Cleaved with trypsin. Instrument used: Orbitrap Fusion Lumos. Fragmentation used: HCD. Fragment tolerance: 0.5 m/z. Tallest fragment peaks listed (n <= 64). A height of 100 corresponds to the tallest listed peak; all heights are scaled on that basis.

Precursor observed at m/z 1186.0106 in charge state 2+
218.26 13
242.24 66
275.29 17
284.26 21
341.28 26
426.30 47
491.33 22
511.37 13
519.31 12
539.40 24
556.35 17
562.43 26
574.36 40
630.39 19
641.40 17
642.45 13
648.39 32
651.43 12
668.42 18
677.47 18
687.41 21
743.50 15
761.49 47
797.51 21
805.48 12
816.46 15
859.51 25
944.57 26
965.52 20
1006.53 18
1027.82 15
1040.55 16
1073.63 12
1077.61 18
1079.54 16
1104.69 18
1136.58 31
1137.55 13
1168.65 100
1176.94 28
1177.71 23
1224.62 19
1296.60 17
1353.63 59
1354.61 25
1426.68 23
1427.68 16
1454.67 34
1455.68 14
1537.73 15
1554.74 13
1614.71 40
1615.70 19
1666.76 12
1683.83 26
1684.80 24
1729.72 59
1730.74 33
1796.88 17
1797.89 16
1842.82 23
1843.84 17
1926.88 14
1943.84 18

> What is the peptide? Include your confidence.
IQVSTLDC(cam)TGC(cam)GNC(cam)QDAC(cam)LAK (99%)

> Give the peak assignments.
mz,ion
218.26,y2
491.33,y4
562.43,y5
805.48,y7
965.52,y8
1079.54,y9
1136.58,y10
1296.60,y11
1353.63,y12
1454.67,y13
1614.71,y14
1729.72,y15
1842.82,y16
1943.84,y17
242.24,b2
341.28,b3
642.45,b6
668.42,y12-H2O++
1926.88,y17-NH3
511.37,b5-H2O
1666.76,a15
677.47,y6 or y12++
1176.94,p-H2O++
1137.55,y10 13C
1354.61,y12 13C
1455.68,y13 13C
1615.70,y14 13C
1730.74,y15 13C
1843.84,y16 13C

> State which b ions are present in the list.
b2, b3 and b6.